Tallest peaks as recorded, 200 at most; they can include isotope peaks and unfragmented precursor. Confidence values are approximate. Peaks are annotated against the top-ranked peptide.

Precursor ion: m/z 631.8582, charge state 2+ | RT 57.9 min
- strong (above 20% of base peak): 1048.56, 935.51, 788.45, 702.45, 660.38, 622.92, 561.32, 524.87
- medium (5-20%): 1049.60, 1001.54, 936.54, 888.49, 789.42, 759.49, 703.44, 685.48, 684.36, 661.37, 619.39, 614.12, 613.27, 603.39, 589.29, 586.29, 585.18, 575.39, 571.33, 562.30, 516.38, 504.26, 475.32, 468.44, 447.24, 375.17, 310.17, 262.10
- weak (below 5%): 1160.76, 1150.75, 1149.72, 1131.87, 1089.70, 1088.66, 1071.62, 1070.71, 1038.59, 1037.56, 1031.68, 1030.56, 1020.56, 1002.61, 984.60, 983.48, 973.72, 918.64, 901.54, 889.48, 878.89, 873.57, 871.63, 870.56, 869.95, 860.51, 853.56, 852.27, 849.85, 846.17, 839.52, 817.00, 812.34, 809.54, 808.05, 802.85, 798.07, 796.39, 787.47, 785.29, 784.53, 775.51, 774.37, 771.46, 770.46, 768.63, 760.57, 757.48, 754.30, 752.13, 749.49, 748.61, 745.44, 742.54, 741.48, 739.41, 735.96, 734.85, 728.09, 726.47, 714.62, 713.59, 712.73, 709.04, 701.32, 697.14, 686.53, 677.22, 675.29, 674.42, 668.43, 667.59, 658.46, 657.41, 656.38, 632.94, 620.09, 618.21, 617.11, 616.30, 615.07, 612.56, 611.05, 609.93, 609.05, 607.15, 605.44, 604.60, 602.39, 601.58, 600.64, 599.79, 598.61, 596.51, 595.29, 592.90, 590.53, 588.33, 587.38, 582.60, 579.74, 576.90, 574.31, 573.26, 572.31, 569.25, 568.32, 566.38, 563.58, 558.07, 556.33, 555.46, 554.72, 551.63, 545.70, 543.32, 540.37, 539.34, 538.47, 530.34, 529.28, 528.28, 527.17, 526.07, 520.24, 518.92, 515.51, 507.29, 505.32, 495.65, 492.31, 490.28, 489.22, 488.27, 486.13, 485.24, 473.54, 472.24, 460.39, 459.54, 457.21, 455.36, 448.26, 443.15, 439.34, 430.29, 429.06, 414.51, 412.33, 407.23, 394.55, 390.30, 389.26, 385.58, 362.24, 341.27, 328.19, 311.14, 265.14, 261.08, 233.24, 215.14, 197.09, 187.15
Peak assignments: b2-H2O 197.09 | b2 215.14 | y2 262.10 | b3-H2O 310.17 | b3 328.19 | y3 375.17 | a4 447.24 | b4-H2O 457.21 | b4 475.32 | y4 504.26 | y4 iso1 505.32 | y9++ 524.87 | y5-H2O 543.32 | y5 561.32 | y5 iso1 562.30 | y10++ or a5 575.39 | b5-NH3 586.29 | b5-NH3 iso1 587.38 | b5 603.39 | p-H2O++ 622.92 | y6 660.38 | y6 iso1 661.37 | a6 674.42 | b6-H2O 684.36 | b6 702.45 | b6 iso1 703.44 | b7-H2O 741.48 | b7-H2O iso1 742.54 | b7 759.49 | b7 iso1 760.57 | y7-NH3 771.46 | y7 788.45 | y7 iso1 789.42 | b8 888.49 | b8 iso1 889.48 | y8 935.51 | y8 iso1 936.54 | b9-H2O 983.48 | b9 1001.54 | b9 iso1 1002.61 | y9 1048.56 | y9 iso1 1049.60 | b10 1088.66 | b10 iso1 1089.70 | y10 1149.72 | y10 iso1 1150.75
Shortlist:
  ITLFQVGEISR [almost certain]
PTMs: none | Chemical formula: C57H95N15O17 | Monoisotopic mass: 1261.7030 Da | Precursor mass error: -0.9 ppm | Bonds covered: 10 of 10 | Residues the ladder does not order: none

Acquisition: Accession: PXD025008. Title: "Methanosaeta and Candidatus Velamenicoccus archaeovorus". Metaproteomics of a methanogenic limonene-degrading enrichment culture containing Methanosaeta and the Omnitrophica (OP3) epibiont Candidatus Velamenicoccus archaeovorus, to study its predatory metabolism. Two replicate cultures were split by differential centrifugation into three cell fractions (10kS cells, 100S aggregates, 100S cells), each separated by SDS-PAGE into 10 gel slices. Experimental condition: run type: fraction series; organism: Methanosaeta and Candidatus Velamenicoccus archaeovorus (enrichment culture); material: cells; medium: methanogenic medium with limonene as carbon source; extract: 10 000 S pellet (10kS cells); fraction: gel slice 01. The protein sample was treated with trypsin for digestion. Peptides were fragmented with CID and the spectra were recorded on LTQ Orbitrap Velos. The fragment scans are low resolution (about ±0.5 m/z).